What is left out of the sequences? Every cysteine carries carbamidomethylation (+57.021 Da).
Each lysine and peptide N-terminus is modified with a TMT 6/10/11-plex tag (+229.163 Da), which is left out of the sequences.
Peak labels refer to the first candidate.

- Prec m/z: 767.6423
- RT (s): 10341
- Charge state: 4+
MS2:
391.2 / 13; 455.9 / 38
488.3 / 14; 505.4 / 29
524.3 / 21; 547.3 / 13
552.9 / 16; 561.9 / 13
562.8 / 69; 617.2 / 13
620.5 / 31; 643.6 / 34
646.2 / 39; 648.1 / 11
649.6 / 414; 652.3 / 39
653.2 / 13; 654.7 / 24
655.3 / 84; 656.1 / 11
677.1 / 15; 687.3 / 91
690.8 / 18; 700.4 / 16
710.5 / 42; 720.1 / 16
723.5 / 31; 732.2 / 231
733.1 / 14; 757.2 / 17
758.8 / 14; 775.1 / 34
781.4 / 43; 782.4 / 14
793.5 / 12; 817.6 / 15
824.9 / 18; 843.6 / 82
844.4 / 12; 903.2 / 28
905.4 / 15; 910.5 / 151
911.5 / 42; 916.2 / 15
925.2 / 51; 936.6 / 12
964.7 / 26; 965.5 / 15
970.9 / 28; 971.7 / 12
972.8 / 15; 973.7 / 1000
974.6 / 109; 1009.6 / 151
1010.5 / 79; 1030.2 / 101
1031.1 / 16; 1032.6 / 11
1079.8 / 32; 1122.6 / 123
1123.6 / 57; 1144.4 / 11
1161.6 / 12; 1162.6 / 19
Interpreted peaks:
- b2+, 524.3
- y14+++, 649.6
- b3+, 652.3
- b3+ isotope, 653.2
- y15+++, 687.3
- y10++, 710.5
- y11++, 775.1
- b4+, 781.4
- b4+ isotope, 782.4
- y12++, 843.6
- b5+, 910.5
- b5+ isotope, 911.5
- y13++, 925.2
- y14++, 973.7
- b6+, 1009.6
- b6+ isotope, 1010.5
- y15++, 1030.2
- y16++, 1079.8
- b7+, 1122.6
- b7+ isotope, 1123.6
Interpretation: FFQEEVIPYHEEWEKAGEVSR 99%
PTMs: only the fixed ones
Taxon: Rattus norvegicus

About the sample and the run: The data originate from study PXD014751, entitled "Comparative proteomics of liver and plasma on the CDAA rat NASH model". In terms of species, the sample is from Rattus norvegicus. Experimental condition: strain: Han Wistar (RjHan:WI); time: 12 weeks on diet; diet: CDAA and CSAA animals mixed in one TMT plex. The digesting enzyme was trypsin. Instrument and fragmentation method: Orbitrap Fusion Lumos, CID. MS2 resolution: low (0.5 m/z tolerance).